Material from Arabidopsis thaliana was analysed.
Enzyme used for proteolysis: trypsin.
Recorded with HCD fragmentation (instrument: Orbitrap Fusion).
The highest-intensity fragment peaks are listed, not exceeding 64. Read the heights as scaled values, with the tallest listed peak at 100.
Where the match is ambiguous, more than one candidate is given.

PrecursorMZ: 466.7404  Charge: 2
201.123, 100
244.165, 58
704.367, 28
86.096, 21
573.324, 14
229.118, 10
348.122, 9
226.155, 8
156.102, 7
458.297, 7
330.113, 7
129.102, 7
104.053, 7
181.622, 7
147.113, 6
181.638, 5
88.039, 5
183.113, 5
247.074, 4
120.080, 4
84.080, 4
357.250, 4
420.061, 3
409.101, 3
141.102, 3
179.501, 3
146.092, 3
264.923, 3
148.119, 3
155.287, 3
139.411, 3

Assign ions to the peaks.
84.080 = imm. K-NH3, 86.096 = imm. L/I, 88.039 = a1, 104.053 = imm. M, 129.102 = y1-H2O, 147.113 = y1, 201.123 = a2, 226.155 = y2-H2O, 229.118 = b2, 244.165 = y2, 247.074 = int(MD), 330.113 = int(MDT-H2O), 348.122 = int(MDT), 357.250 = y3, 458.297 = y4, 573.324 = y5, 704.367 = y6

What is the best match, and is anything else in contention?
{"DIMDTLPK": "firm, 99%"}

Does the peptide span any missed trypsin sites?
It has none.